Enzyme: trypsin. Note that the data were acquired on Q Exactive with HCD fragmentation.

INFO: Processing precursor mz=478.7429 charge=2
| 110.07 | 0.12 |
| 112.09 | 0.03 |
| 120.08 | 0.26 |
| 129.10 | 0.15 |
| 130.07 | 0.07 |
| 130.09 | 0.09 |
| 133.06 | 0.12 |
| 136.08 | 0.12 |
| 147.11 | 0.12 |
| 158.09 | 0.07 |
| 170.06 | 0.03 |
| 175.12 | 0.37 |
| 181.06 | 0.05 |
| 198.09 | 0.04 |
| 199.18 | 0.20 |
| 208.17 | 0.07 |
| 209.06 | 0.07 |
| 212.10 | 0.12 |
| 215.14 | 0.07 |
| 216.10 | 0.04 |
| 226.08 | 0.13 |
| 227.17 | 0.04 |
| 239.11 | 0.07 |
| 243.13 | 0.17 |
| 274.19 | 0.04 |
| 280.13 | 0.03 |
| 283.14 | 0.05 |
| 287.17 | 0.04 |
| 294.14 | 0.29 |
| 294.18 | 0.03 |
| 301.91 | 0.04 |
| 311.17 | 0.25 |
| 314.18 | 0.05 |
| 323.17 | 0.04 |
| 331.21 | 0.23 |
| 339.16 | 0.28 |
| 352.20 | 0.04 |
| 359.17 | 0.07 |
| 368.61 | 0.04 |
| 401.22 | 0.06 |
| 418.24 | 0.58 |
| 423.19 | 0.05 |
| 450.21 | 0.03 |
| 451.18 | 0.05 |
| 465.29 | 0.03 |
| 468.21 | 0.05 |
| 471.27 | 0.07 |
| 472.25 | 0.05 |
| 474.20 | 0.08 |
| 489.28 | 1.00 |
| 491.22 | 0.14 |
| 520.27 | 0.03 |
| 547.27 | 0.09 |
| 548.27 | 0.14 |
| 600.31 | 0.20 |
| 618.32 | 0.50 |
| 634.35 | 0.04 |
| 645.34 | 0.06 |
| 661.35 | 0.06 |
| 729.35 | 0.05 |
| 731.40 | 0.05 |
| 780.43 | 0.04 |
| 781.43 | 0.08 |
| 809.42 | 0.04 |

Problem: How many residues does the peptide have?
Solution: The peptide has 9 residues.

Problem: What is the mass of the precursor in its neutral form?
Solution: Take the m/z, subtract 1.00728, multiply what remains by 2, and you get 955.471 Da.

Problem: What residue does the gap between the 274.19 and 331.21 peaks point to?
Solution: Gap: 57.02 | Match: glycine (G) | Residue mass: 57.02

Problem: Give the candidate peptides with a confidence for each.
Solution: (pyro)-QNLEASGVR
Reliability: 0.99

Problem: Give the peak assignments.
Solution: y5 (489.28), y4 (418.24), y6 (618.32), y1 (175.12), b3 (339.16), a3 (311.17), y3 (331.21), y6-H2O (600.31), internal LE (243.13), b2 (226.08), y1-NH3 (158.09), y5-H2O (471.27), b2-NH3 (209.06), internal LE-CO (215.14), y4-NH3 (401.22), b4-NH3 (451.18), y7 (731.40), b4 (468.21), y5-NH3 (472.25), y3-NH3 (314.18), y2 (274.19), internal ASG (216.10), a2 (198.09), imm R-NH3 (112.09)

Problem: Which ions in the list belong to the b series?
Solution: b2, b3 and b4.

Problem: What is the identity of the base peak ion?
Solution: m/z 489.28 is y5: the last 5 residues (ASGVR), charge 1+.